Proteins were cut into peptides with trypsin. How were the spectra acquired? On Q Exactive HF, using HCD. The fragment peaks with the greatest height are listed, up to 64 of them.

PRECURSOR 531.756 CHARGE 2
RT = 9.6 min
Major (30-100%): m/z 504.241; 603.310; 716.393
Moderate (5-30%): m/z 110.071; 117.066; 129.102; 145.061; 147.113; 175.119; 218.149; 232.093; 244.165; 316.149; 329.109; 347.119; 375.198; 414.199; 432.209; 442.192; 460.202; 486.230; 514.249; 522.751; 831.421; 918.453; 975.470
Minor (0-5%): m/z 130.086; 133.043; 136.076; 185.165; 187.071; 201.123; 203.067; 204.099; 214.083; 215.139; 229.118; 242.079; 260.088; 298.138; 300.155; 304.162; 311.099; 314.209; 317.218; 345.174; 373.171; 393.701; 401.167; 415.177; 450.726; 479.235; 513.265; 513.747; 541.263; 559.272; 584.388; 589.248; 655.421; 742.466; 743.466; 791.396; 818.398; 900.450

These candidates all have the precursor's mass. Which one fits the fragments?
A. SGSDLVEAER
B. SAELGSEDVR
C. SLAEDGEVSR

Choose A, SGSDLVEAER. Matched b and y ions per candidate: 14 for A, 2 for B and 3 for C.

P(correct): 99%
Fragment annotation: 117.066 a2; 145.061 b2; 175.119 y1; 201.123 internal DL-CO; 203.067 internal SD; 204.099 a3; 214.083 b3-H2O; 229.118 internal DL; 232.093 b3; 242.079 internal GSD-H2O; 260.088 internal GSD; 298.138 internal SDL-H2O; 300.155 internal VEA; 304.162 y2; 316.149 internal SDL; 329.109 b4-H2O; 347.119 b4; 373.171 internal GSDL; 375.198 y3; 432.209 a5; 442.192 b5-H2O; 450.726 y8-H2O++; 460.202 b5; 479.235 y9-H2O++; 486.230 y4-H2O; 504.241 y4; 522.751 prec-H2O++; 541.263 b6-H2O; 559.272 b6; 603.310 y5; 716.393 y6; 831.421 y7; 900.450 y8-H2O; 918.453 y8; 975.470 y9